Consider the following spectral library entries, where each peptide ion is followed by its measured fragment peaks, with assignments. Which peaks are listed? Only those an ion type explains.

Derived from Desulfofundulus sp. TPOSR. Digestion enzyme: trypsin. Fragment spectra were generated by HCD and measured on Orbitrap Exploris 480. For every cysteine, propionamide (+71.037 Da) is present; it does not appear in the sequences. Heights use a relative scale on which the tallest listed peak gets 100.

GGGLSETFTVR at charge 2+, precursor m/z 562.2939
120.082	6	imm F
172.072	9	b3
173.129	4	internal-LS-CO
175.120	11	y1
201.125	5	internal-LS
257.162	25	y2-NH3
285.158	4	b4
375.238	7	y3
522.305	12	y4
623.353	35	y5
752.397	30	y6
821.418	8	y7-H2O
839.430	100	y7
Match confidence: 0.99

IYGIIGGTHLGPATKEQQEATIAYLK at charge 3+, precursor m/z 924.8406
129.103	29	y1-H2O
136.076	38	imm Y
147.114	17	y1
249.160	55	a2
260.198	13	y2
277.155	33	b2
334.178	88	b3
419.268	41	a4
423.264	12	y3
447.262	39	b4
494.298	17	y4
711.384	12	y12++
761.913	13	y13++
845.964	12	y15++
874.468	29	y16++
887.141	12	y25+++
887.484	37	y25+++ 13C
999.545	18	y18++
1078.572	10	y20++
1079.078	15	y20++ 13C
1083.572	12	b21++
1107.091	66	y21++
1107.584	100	y21++ 13C
1155.133	10	y22-NH3++
1163.630	85	y22++
1175.621	14	b23++
1248.683	34	y24++
1249.181	80	y24++ 13C
1293.675	18	y11
Match confidence: 0.99

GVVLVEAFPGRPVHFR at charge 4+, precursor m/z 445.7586
102.056	6	imm E
120.081	35	imm F
129.103	55	a2
157.098	23	b2
175.120	7	y1
185.166	50	internal-VL-CO
201.125	10	internal-VE-CO
213.161	25	internal-VL
229.120	13	internal-VE
256.168	14	b3
300.155	5	internal-VEA
322.522	10	y8+++
434.750	5	y7++
474.764	13	y8-NH3++
483.277	81	y8++
556.811	24	y9++
592.331	80	y10++
647.842	8	y11-H2O++
655.371	8	y5
656.853	100	y11++
706.385	51	y12++
706.888	57	y12++ 13C
762.923	9	y13++
948.524	5	y8-NH3
Match confidence: 0.99

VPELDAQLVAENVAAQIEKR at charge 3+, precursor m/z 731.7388
175.119	15	y1
197.130	21	b2
201.088	15	internal-AE
227.105	23	internal-PE
315.132	21	internal-DAQ
326.172	15	b3
408.243	18	y7++
428.218	15	internal-LDAQ
455.214	15	internal-PELD
579.311	16	y10++
614.834	17	y11++
673.404	18	y5
698.716	84	y19+++
744.443	46	y6
753.382	21	b7
776.414	37	y14-NH3++
784.941	15	y14++
815.478	100	y7
820.471	18	y15++
866.465	51	b8
877.980	22	y16++
934.514	27	y17++
965.530	24	b9
999.045	22	y18++
1028.585	23	y9
1157.642	19	y10
1228.659	28	y11
Match confidence: 0.98